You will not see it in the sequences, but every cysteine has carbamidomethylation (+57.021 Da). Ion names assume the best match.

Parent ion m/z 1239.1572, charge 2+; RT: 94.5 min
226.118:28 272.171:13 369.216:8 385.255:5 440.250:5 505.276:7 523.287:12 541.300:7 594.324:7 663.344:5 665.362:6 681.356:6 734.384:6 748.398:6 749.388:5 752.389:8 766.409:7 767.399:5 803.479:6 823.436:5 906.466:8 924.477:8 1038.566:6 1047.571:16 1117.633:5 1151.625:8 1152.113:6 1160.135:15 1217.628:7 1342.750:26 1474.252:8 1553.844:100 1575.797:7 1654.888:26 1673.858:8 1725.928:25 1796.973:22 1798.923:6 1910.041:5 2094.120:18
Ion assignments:
mz,ion
272.171,y2 +PR
385.255,y3 +L
803.479,y7
1117.633,y10 +SQV
1342.750,y13 +PGA
1553.844,y15 +PN
1654.888,y16 +T
1725.928,y17 +A
1796.973,y18 +A
1910.041,y19 +L
2094.120,y21 +PS
1047.571,y21 2+
1160.135,y23 2+ +PQ
681.356,b7
752.389,b8 +A
823.436,b9 +A
924.477,b10 +T
1575.797,b17
1038.566,y21-H2O 2+
1151.625,y23-NH3 2+
663.344,b7-H2O
734.384,b8-H2O
906.466,b10-H2O
226.118,internal PQ
369.216,internal PSLA
440.250,internal PSLAA
523.287,internal PQPSL
541.300,internal PSLAAT
594.324,internal PQPSLA
Matches:
1) SAPQPSLAATPNPGASQVYAALLPR - 0.99
Modified residues: none | Chemical formula: C110H177N31O34 | Backbone bonds with an ion: 13 of 24 | Organism: Mus musculus | Precursor neutral mass: 2476.300 Da

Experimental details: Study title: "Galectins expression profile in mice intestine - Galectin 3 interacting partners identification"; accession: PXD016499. Taxon: Mus musculus. Experimental condition: strain: C57BL/6; material: jejunum enterocytes. Enzymatic digestion was performed using trypsin. The fragmentation method was HCD.